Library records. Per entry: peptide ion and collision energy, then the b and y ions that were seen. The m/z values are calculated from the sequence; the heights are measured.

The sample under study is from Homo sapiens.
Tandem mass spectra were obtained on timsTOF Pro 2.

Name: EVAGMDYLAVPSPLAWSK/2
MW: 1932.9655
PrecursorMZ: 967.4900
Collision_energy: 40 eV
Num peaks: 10
420.224 77 y3
701.398 80 y6
766.308 38 b7
879.392 17 b8
885.483 43 y8
950.429 85 b9
984.551 86 y9
1049.497 69 b10
1055.588 66 y10
1168.672 100 y11

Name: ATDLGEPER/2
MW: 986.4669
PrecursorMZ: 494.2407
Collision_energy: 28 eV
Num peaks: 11
288.119 20 b3
304.162 23 y2
401.203 25 b4
401.214 28 y3
530.257 24 y4
587.267 30 b6
587.278 100 y5
700.362 33 y6
813.362 13 b8
815.389 59 y7
916.437 15 y8

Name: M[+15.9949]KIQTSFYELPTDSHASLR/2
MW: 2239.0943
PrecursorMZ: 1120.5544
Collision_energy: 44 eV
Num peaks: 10
670.363 91 y6
785.390 18 y7
886.438 100 y8
1015.492 15 b8
1096.575 80 y10
1144.534 86 b9
1225.617 82 y11
1257.618 43 b10
1354.671 97 b11
1455.719 72 b12

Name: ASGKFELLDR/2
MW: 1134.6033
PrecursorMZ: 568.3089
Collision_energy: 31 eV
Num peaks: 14
290.146 36 y2
344.193 42 b4
403.230 60 y3
491.261 73 b5
516.314 53 y4
620.304 60 b6
645.357 100 y5
733.388 41 b7
792.425 75 y6
846.472 42 b8
920.520 45 y7
961.499 48 b9
977.541 63 y8
1064.573 58 y9

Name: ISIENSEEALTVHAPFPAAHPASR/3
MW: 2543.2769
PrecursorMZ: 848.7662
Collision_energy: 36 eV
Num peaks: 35
201.123 48 b2
314.207 40 b3
403.717 77 y8^2+
430.241 23 y4
443.250 28 b4
525.778 35 y10^2+
557.293 23 b5
561.296 43 y11^2+
629.826 100 y12^2+
644.325 34 b6
679.360 45 y13^2+
709.374 13 y7
712.357 28 b13^2+
729.884 37 y14^2+
747.875 80 b14^2+
773.368 24 b7
786.426 50 y15^2+
806.427 27 y8
821.944 40 y16^2+
869.936 29 b16^2+
886.466 74 y17^2+
902.410 14 b8
950.987 24 y18^2+
953.495 14 y9
973.447 29 b9
989.499 31 b19^2+
994.503 50 y19^2+
1050.548 17 y10
1051.524 36 y20^2+
1058.029 65 b20^2+
1116.046 36 y21^2+
1121.585 34 y11
1172.588 29 y22^2+
1216.104 19 y23^2+
1458.760 31 y14

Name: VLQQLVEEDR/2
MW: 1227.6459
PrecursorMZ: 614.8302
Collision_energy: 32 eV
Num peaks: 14
290.146 26 y2
341.218 60 b3
419.188 25 y3
469.277 26 b4
548.231 66 y4
582.361 36 b5
647.299 100 y5
681.429 7 b6
760.384 92 y6
810.472 11 b7
888.442 86 y7
939.515 2 b8
1016.501 68 y8
1129.585 19 y9

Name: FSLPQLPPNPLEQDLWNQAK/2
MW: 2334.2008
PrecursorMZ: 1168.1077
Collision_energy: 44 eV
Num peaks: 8
460.251 79 y4
573.303 56 b5
646.331 44 y5
686.387 100 b6
783.440 41 b7
994.536 50 b9
1333.715 51 b12
1649.828 31 y14

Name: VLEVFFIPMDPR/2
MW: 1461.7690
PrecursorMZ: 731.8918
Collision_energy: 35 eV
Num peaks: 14
272.172 56 y2
342.202 35 b3
441.271 21 b4
588.339 35 b5
615.292 100 y5
728.376 47 y6
735.408 35 b6
848.492 62 b7
875.444 71 y7
945.544 6 b8
1022.513 58 y8
1076.585 25 b9
1121.581 32 y9
1250.624 30 y10

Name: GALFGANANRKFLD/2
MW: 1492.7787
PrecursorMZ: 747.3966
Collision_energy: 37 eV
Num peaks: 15
242.150 100 b3
389.218 47 b4
394.197 66 y3
446.240 32 b5
517.277 42 b6
631.320 74 b7
702.357 21 b8
792.436 45 y6
863.473 60 y7
972.501 8 b10
977.516 48 y8
1048.553 58 y9
1105.575 28 y10
1252.643 17 y11
1365.727 44 y12

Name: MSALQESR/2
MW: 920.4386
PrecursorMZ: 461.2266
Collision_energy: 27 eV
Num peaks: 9
262.151 23 y2
290.117 56 b3
391.194 34 y3
403.201 7 b4
519.252 48 y4
632.336 45 y5
660.302 7 b6
703.373 100 y6
790.405 75 y7